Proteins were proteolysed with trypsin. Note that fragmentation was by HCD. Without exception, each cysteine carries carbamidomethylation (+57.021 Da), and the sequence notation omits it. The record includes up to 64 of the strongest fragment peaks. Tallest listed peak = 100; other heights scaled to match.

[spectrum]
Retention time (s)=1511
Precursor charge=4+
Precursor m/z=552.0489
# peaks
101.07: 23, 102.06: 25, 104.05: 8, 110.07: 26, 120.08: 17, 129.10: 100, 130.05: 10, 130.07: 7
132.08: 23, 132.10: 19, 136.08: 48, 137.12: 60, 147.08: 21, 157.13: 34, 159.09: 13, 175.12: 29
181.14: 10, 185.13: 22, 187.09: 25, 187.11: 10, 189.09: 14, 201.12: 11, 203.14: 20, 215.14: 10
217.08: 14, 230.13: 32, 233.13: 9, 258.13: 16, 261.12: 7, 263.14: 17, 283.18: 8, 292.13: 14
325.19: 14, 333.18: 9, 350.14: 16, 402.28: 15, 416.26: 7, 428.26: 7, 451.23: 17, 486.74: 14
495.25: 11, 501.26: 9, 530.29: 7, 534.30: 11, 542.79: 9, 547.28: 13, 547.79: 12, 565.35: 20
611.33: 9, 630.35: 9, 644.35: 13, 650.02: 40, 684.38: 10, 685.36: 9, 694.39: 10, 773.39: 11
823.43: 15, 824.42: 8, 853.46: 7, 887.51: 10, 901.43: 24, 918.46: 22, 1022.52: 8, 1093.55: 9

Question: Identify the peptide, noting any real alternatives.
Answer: AWGGKKENLKAAQEEYVKR
Reliability: 99%

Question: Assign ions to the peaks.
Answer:
* 101.07 = imm. Q
* 102.06 = imm. E
* 136.08 = imm. Y
* 159.09 = imm. W
* 175.12 = y1
* 230.13 = a2
* 258.13 = b2
* 283.18 = y4^2+
* 402.28 = y3
* 547.28 = y9^2+
* 547.79 = precursor-NH3^4+
* 565.35 = y4
* 611.33 = y10^2+
* 650.02 = y17^3+
* 694.39 = y5
* 823.43 = y6
* 853.46 = y14^2+
* 1022.52 = y8
* 1093.55 = y9

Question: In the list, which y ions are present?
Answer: y1, y3, y4, y5, y6, y8, y9, y10, y14 and y17.

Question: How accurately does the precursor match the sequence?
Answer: The error is -1.7 ppm relative to the theoretical m/z of 552.0498.

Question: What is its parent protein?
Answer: Fructose-bisphosphate aldolase A (ALDOA, P04075), residues 313 to 331.

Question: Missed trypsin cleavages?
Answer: 4; cleavage was missed after K5, K6, K10 and K18.